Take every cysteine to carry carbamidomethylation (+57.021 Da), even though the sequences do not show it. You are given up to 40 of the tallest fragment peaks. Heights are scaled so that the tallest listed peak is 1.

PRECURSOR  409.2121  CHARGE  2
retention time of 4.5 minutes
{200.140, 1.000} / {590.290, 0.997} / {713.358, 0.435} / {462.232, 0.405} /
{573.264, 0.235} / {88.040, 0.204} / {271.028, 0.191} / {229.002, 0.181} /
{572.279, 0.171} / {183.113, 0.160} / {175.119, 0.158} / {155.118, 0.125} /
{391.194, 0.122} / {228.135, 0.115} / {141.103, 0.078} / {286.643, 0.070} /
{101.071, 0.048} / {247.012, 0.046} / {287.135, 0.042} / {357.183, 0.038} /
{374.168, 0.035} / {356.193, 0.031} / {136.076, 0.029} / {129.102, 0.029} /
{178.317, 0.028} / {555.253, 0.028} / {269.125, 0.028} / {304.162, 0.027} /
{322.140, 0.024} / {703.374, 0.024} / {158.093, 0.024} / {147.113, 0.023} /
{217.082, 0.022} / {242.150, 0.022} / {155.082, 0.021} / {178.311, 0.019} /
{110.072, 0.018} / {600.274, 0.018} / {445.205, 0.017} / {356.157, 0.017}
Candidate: NIQASER
Estimated confidence: confident
Modifications: none
Formula: C32H56N12O13
Precursor error: +0.8 ppm
Bond coverage: 6 of 6
Protein match: Atrial natriuretic peptide receptor 3 (NPR3, P17342)
Residues: 250-256
Organism: Homo sapiens
Precursor neutral mass: 816.410 Da
Residues the ladder does not order: none
Identified fragments: {"101.07": "Q immonium", "158.09": "y1-NH3", "175.12": "y1", "200.14": "a2", "217.08": "SE internal", "228.14": "b2", "242.15": "IQ internal", "286.64": "y5-H2O++", "287.14": "y2-NH3", "304.16": "y2", "356.19": "b3", "374.17": "y3-NH3", "391.19": "y3", "445.21": "y4-NH3", "462.23": "y4", "572.28": "y5-H2O", "573.26": "y5-NH3", "590.29": "y5", "703.37": "y6"}

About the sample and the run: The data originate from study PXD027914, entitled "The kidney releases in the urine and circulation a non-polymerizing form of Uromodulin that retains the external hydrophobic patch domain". Derived from Homo sapiens. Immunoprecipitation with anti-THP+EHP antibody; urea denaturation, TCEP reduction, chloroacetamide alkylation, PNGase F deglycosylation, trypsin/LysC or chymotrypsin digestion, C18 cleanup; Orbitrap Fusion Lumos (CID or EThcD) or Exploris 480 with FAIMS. Digested with trypsin. The method of fragmentation was HCD.